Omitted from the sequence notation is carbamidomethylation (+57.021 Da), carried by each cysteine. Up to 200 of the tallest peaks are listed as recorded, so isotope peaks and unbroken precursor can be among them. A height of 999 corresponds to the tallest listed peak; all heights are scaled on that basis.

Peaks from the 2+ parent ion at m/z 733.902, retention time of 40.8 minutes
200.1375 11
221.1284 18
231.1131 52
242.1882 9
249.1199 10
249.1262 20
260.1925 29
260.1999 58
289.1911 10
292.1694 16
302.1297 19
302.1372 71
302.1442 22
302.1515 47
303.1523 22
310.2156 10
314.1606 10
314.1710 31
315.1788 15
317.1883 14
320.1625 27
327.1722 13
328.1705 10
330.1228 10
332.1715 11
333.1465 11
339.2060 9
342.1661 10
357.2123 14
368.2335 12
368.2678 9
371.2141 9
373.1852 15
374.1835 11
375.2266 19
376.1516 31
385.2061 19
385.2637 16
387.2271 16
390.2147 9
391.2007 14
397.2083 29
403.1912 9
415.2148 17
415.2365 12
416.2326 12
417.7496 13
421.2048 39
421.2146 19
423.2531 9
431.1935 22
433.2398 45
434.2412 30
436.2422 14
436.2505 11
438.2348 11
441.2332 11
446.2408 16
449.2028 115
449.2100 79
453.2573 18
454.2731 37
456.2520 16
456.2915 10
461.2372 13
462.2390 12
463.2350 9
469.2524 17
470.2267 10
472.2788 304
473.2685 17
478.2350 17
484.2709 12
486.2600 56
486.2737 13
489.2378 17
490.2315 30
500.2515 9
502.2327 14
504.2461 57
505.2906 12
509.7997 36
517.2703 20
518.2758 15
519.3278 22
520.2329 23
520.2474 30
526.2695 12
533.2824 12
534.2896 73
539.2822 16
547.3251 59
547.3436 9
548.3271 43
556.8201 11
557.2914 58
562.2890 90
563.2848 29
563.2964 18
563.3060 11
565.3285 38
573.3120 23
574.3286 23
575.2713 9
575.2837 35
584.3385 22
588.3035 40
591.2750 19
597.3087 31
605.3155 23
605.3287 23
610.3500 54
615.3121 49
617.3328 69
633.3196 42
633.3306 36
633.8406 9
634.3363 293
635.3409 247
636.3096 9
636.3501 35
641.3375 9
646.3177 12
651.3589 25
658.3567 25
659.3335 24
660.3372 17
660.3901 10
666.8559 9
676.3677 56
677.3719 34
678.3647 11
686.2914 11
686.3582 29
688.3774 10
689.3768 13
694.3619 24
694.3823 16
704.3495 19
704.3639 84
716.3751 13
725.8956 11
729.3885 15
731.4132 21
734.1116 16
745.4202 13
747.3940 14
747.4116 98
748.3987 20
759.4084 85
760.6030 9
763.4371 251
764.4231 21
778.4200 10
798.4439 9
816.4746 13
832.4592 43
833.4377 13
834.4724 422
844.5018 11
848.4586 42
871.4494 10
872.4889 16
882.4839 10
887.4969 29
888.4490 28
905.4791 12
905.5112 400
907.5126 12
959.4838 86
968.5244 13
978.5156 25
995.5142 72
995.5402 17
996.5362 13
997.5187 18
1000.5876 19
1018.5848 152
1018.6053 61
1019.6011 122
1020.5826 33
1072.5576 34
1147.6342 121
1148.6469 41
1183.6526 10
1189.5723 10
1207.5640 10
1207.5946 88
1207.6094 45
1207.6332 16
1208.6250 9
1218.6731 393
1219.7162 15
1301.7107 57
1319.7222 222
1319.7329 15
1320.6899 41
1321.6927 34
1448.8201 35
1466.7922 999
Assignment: FTAELAAKYPDIK (prob. 0.99)
Theoretical neutral mass: 1465.7817 Da; Matched intensity: 60%; Backbone bonds with an ion: 12 of 12; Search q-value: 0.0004; Precursor neutral mass: 1465.789 Da; Termini: one end was not made by the enzyme; Order taken from the database: none
Fragment assignments: y2 260.1999, y3 375.2266, y4 472.2788, y6 763.4371, y7 834.4724, y8 905.5112, y8(2+) 453.2573, y9 1018.5848, y9(2+) 509.7997, y10 1147.6342, y10(2+) 574.3286, y11 1218.6731, y12 1319.7222, b2 249.1262, b3 320.1625, b4 449.2028, b5 562.2890, b6 633.3196, b7 704.3639, b8 832.4592, b9 995.5142, b11 1207.5946, b12 1320.6899, y2-H2O 242.1882, y3-H2O 357.2123, y4-H2O 454.2731, y5-H2O 617.3328, y6-H2O 745.4202, y7-H2O 816.4746, y8-H2O 887.4969, y9-H2O 1000.5876, y10-H2O(2+) 565.3285, y12-H2O 1301.7107, y12-H2O(2+) 651.3589, b2-H2O 231.1131, b3-H2O 302.1515, b4-H2O 431.1935, b6-H2O 615.3121, b7-H2O 686.3582, b11-H2O 1189.5723, a2 221.1284, a3 292.1694, a5 534.2896, a6 605.3287, a7 676.3677, precursor 1466.7922, internal-TAE 302.1372, internal-AEL 314.1710, internal-YPD 376.1516, internal-AELA 385.2061, internal-AAKY 434.2412, internal-YPDI 489.2378, internal-KYPD 504.2461, b3-H2O iso1 303.1523, b5 iso1 563.2964, a7 iso1 677.3719, y10 iso1 1148.6469, b12 iso1 1321.6927

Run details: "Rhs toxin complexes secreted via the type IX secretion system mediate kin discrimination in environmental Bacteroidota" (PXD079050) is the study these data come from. Origin (species): Chryseobacterium nematophagum. The enzyme used for digestion was trypsin. Spectrometer: timsTOF HT.